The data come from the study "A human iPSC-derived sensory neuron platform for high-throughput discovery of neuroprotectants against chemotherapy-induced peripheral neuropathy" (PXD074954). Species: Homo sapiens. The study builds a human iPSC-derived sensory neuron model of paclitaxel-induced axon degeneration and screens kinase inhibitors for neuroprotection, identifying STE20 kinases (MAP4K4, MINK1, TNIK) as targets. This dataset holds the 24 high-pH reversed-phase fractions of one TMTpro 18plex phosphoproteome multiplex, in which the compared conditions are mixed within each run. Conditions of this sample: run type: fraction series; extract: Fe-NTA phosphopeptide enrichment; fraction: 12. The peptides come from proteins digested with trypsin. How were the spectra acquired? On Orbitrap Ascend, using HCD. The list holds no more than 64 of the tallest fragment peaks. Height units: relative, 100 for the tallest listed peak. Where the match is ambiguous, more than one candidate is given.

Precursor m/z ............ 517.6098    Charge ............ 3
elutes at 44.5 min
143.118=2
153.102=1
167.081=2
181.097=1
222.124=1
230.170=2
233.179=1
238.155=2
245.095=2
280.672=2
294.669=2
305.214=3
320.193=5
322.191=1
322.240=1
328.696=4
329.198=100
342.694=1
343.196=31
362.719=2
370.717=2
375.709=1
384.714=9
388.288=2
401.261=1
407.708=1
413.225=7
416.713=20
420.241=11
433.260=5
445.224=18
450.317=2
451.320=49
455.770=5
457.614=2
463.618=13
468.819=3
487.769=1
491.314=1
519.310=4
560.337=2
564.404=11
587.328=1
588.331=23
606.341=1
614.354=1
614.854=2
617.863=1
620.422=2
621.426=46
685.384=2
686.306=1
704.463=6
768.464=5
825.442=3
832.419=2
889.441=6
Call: (tmtpro)-DVS(ph)PM(ox)GLK(tmtpro)
Confidence: 99%
Formula: C52[13C]14H114N11[15N]4O22PS | Precursor mass error: +0.2 ppm | Explained intensity: 40% | Backbone bonds with an ion: 7 of 7 | Protein match: Voltage-dependent calcium channel gamma-4 subunit (CACNG4, Q9UBN1) | Location: 257-264 | Species: Homo sapiens | Neutral mass: 1549.808 Da | Stretches of unproven order: none
Explained peaks: 451.32 (y1); 564.40 (y2); 621.43 (y3); 768.46 (y4); 433.26 (y5 2+); 420.24 (b1); 519.31 (b2); 686.31 (b3); 704.46 (y4-CH4SO); 401.26 (y5-CH4SO 2+); 588.33 (b3-H3PO4); 685.38 (b4-H3PO4); 832.42 (b5-H3PO4); 889.44 (b6-H3PO4); 491.31 (a2); 305.21 (cleaved tag)